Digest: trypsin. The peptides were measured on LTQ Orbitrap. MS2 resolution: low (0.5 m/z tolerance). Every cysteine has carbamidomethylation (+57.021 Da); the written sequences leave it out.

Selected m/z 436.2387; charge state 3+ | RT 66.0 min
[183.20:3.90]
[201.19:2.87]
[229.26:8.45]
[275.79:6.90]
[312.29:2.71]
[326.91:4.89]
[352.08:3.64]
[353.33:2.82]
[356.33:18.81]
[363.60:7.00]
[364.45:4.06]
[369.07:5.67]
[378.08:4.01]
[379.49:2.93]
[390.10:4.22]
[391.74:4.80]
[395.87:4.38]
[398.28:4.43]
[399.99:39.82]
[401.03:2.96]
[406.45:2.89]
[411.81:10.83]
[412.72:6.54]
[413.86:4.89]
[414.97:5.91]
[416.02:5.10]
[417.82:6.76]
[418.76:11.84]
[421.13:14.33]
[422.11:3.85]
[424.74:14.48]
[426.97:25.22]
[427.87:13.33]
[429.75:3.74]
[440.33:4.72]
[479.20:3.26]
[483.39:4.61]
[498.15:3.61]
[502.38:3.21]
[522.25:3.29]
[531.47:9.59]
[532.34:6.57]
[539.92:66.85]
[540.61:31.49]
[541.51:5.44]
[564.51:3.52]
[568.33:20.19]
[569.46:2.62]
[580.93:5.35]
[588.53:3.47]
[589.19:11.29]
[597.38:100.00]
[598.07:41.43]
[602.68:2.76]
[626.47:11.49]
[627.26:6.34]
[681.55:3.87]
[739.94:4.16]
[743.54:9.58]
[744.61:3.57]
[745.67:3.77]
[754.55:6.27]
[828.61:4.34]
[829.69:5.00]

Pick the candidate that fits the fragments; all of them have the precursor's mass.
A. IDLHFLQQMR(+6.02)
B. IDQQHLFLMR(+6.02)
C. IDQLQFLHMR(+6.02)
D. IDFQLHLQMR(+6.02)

Pick A, IDLHFLQQMR(+6.02). The matched b and y ions number 13 for A, 6 for B, 8 for C and 8 for D.

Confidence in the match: confident
Peak assignments:
y2 312.29
y3 440.33
y4 568.33
y5 681.55
y6 828.61
y6(2+) 414.97
y7(2+) 483.39
y8(2+) 539.92
y9(2+) 597.38
b2 229.26
b5 626.47
a2 201.19
y4+i 569.46